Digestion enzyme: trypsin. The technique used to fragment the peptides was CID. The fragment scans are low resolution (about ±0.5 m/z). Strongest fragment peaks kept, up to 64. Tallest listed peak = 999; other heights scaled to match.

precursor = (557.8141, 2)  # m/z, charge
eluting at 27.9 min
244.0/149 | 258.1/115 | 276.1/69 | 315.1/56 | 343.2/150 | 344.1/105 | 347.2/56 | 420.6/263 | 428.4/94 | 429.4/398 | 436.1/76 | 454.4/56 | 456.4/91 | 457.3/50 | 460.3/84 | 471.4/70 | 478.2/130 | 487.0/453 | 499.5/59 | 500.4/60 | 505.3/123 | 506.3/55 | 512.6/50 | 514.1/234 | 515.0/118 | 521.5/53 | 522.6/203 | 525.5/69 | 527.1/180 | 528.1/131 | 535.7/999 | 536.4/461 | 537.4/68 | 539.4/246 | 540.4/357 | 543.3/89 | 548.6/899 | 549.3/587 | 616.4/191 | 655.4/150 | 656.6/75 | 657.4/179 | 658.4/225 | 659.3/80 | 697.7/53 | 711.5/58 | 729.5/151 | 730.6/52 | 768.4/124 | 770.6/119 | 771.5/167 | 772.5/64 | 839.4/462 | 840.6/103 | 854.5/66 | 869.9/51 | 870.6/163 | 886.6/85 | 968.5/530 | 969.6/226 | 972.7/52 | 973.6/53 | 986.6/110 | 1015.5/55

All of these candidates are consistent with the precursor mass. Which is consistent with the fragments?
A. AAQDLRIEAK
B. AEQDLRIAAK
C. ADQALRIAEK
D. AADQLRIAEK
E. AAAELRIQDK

D
Ion types: b and y; matched: 11 for A, 3 for B, 13 for C, 16 for D and 8 for E.

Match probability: 99%
Peak identities: b3 at 258.1 | y2 at 276.1 | y3 at 347.2 | y7²⁺ at 429.4 | y4 at 460.3 | a5 at 471.4 | y8²⁺ at 487.0 | y9²⁺ at 522.6 | parent-H2O²⁺ at 548.6 | y5 at 616.4 | b6 at 655.4 | b6+i at 656.6 | y6-H2O at 711.5 | y6 at 729.5 | y6+i at 730.6 | b7 at 768.4 | b8 at 839.4 | b9 at 968.5 | b9+i at 969.6 | y8 at 972.7